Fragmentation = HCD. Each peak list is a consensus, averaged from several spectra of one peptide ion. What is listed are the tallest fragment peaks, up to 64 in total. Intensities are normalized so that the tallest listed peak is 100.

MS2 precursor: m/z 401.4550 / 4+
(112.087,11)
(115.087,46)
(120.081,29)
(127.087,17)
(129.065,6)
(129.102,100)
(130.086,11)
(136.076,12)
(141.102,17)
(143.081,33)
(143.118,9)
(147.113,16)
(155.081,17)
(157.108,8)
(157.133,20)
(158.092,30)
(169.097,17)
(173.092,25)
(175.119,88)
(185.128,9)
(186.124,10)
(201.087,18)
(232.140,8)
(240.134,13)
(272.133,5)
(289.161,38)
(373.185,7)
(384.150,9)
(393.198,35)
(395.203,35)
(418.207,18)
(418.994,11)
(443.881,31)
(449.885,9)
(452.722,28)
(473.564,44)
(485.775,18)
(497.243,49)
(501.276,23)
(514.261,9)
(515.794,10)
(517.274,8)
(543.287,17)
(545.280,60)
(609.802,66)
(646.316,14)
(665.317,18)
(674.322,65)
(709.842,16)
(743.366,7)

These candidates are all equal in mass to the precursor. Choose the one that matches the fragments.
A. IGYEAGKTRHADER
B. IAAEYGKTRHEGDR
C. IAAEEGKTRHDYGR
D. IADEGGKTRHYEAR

IAAEEGKTRHDYGR, choice C.

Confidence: confident
Peaks accounted for: 175.12 = y1 | 232.14 = y2 | 395.20 = y3 | 452.72 = y7++ | 545.28 = y9++ | 609.80 = y10++ | 674.32 = y11++ | 449.89 = y11+++ | 709.84 = y12++ | 473.56 = y12+++ | 497.24 = y13+++ | 373.19 = y13++++ | 185.13 = b2 | 157.11 = y1-H2O | 158.09 = y1-NH3 | 665.32 = y11-H2O++ | 157.13 = a2 | 115.09 = internal-AA-CO | 143.08 = internal-AA | 173.09 = internal-AE-CO | 186.12 = internal-GK | 201.09 = internal-AE | 112.09 = immonium R-NH3 | 136.08 = immonium Y